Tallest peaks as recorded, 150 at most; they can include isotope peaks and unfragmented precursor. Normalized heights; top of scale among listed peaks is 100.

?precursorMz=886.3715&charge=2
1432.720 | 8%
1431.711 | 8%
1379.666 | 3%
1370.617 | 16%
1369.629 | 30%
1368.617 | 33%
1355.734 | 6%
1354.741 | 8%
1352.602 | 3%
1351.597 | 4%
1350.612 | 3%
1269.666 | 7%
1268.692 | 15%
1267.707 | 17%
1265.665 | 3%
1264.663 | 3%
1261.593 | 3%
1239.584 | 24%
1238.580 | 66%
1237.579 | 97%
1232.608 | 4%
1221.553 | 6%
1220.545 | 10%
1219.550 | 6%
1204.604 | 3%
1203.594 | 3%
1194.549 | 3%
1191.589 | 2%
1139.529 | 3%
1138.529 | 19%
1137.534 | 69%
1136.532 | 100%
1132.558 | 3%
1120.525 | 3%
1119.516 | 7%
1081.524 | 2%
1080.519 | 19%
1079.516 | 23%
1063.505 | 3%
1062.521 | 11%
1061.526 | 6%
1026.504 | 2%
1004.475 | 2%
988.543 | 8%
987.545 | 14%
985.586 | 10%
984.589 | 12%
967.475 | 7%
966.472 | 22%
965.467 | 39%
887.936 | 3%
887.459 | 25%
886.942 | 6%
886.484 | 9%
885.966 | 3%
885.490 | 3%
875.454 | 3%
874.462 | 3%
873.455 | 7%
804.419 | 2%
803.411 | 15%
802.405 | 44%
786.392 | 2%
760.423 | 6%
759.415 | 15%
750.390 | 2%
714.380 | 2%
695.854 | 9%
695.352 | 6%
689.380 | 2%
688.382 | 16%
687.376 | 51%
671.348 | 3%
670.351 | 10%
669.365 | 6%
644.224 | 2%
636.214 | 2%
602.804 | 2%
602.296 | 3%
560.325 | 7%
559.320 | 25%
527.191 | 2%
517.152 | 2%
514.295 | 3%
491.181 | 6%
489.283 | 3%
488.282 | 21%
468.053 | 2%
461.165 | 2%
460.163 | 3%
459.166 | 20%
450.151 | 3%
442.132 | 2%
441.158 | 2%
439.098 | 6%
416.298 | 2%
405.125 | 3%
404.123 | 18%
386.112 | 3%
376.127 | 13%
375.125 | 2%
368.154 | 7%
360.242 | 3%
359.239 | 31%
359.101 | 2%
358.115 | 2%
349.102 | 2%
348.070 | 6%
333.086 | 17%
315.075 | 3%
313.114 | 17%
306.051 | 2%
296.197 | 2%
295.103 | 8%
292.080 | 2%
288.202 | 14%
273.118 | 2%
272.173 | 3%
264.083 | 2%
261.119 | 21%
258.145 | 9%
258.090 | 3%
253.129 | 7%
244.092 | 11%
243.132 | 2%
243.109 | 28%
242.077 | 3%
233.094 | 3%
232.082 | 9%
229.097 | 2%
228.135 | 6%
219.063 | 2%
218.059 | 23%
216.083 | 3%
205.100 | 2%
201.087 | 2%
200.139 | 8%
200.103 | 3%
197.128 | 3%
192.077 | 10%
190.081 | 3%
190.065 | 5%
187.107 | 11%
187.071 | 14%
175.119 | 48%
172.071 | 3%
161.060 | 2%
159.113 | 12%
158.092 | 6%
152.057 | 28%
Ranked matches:
1. ADGC(+57.02)MTGNYDQAEALR: 0.99
Modifications: carbamidomethylation on C4
Bonds covered: 14 of 15
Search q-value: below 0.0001
Protein's organism: Ruegeria pomeroyi
Precursor neutral mass: 1770.728 Da
Residues whose order the peaks leave open: A1-D2
Fragment annotation: 158.09 -> y1-NH3, 172.07 -> internal GN, 175.12 -> y1, 187.07 -> b2, 190.07 -> internal GC(+57.02)-CO, 200.10 -> internal QA, 201.09 -> internal AE, 205.10 -> internal MT-CO, 218.06 -> internal GC(+57.02), 219.06 -> internal GC(+57.02) isotope, 233.09 -> internal MT, 244.09 -> b3, 264.08 -> internal C(+57.02)M-CO, 273.12 -> internal TGN, 288.20 -> y2, 292.08 -> internal C(+57.02)M, 333.09 -> internal DGC(+57.02), 349.10 -> internal GC(+57.02)M, 359.24 -> y3, 360.24 -> y3 isotope, 376.13 -> a4, 386.11 -> b4-H2O, 404.12 -> b4, 405.13 -> b4 isotope, 488.28 -> y4, 489.28 -> y4 isotope, 517.15 -> b5-H2O, 559.32 -> y5, 560.33 -> y5 isotope, 636.21 -> b6, 669.37 -> y6-H2O, 670.35 -> y6-NH3, 687.38 -> y6, 688.38 -> y6 isotope, 689.38 -> y6 2nd isotope, 802.41 -> y7, 803.41 -> y7 isotope, 804.42 -> y7 2nd isotope, 965.47 -> y8, 966.47 -> y8 isotope, 967.48 -> y8 2nd isotope, 1079.52 -> y9, 1080.52 -> y9 isotope, 1081.52 -> y9 2nd isotope, 1136.53 -> y10, 1137.53 -> y10 isotope, 1138.53 -> y10 2nd isotope, 1139.53 -> y10 3rd isotope, 1220.55 -> y11-NH3, 1221.55 -> y11-NH3 isotope, 1237.58 -> y11, 1238.58 -> y11 isotope, 1239.58 -> y11 2nd isotope, 1350.61 -> y12-H2O, 1351.60 -> y12-NH3, 1352.60 -> y12-NH3 isotope, 1368.62 -> y12, 1369.63 -> y12 isotope

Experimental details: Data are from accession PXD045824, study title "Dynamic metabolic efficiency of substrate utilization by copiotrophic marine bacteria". Organisms in this study: Alteromonas macleodii and Ruegeria pomeroyi DSS-3. Conditions of this sample: strain: DSS-3; material: cells; medium: glucose + acetate. Proteins were subjected to digestion with trypsin. Mass spectrometer: Orbitrap Fusion.